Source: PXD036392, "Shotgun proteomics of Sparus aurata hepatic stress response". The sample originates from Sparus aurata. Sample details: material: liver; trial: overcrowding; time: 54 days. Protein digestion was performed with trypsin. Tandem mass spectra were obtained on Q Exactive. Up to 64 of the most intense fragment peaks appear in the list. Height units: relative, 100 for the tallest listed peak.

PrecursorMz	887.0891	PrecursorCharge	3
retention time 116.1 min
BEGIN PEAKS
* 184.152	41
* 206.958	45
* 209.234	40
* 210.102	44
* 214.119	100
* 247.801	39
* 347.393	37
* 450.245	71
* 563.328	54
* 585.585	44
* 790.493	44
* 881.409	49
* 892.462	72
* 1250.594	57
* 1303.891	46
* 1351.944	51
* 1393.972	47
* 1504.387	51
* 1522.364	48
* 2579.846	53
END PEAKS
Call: NVVNGQPQSNWWDNQSNQIAFGR
Probability correct: 60%
Ion assignments:
BEGIN PEAKS
* 184.152	41 "n/a"
* 206.958	45 "n/a"
* 209.234	40 "n/a"
* 210.102	44 "n/a"
* 214.119	100 "b2"
* 247.801	39 "n/a"
* 347.393	37 "n/a"
* 450.245	71 "y4"
* 563.328	54 "y5"
* 585.585	44 "n/a"
* 790.493	44 "n/a"
* 881.409	49 "prec-NH3^3+"
* 892.462	72 "y8"
* 1250.594	57 "n/a"
* 1303.891	46 "n/a"
* 1351.944	51 "n/a"
* 1393.972	47 "n/a"
* 1504.387	51 "n/a"
* 1522.364	48 "n/a"
* 2579.846	53 "n/a"
END PEAKS